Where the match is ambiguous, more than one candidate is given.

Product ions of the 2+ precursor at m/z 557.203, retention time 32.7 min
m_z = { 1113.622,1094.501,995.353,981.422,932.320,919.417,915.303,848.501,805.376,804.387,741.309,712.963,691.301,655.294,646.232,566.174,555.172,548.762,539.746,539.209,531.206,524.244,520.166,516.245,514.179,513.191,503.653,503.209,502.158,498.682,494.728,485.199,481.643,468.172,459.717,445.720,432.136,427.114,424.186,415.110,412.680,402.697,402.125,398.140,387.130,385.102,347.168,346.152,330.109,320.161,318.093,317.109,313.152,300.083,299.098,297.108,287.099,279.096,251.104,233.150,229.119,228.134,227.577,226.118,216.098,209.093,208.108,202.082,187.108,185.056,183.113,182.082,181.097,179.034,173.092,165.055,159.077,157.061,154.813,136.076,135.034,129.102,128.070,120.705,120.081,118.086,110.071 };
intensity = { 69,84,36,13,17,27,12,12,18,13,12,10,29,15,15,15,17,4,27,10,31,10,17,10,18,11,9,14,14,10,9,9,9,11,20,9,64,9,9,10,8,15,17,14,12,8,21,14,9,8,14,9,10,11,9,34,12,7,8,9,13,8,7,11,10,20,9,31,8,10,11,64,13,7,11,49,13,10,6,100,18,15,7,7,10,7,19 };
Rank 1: NSDDVDGNDY
Confidence in the match: 0.99
PTMs: none
Elemental formula: C43H60N12O23
Theoretical neutral mass: 1112.3894 Da
Bond coverage: 7 of 9
Organism: Homo sapiens
Residues whose order the peaks leave open: N1-S2, G7-N8
Peak annotations: 136.076 [immonium Y], 182.082 [y1], 185.056 [b2-NH3], 202.082 [b2], 279.096 [y2-H2O], 287.099 [int DGN], 297.108 [y2], 299.098 [b3-H2O], 300.083 [b3-NH3], 317.109 [b3], 318.093 [int SDD], 402.125 [int DGND], 415.110 [b4-NH3], 432.136 [b4], 468.172 [y4], 503.209 [a5], 513.191 [b5-H2O], 514.179 [b5-NH3], 531.206 [b5], 566.174 [y5-NH3], 646.232 [b6], 915.303 [b9-NH3], 932.320 [b9]

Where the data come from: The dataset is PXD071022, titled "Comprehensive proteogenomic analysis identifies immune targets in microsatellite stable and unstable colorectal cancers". The sample was sourced from Homo sapiens. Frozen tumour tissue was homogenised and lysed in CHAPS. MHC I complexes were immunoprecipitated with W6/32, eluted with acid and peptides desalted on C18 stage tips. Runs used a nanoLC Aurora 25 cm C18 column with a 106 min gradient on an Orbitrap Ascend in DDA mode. Sample details: material: primary tumor tissue (large intestine); clinical group: mucinous adenocarcinoma; extract: HLA class I peptides (W6/32 immunoprecipitation). No protease was used to prepare these peptides. Instrument: Orbitrap Ascend.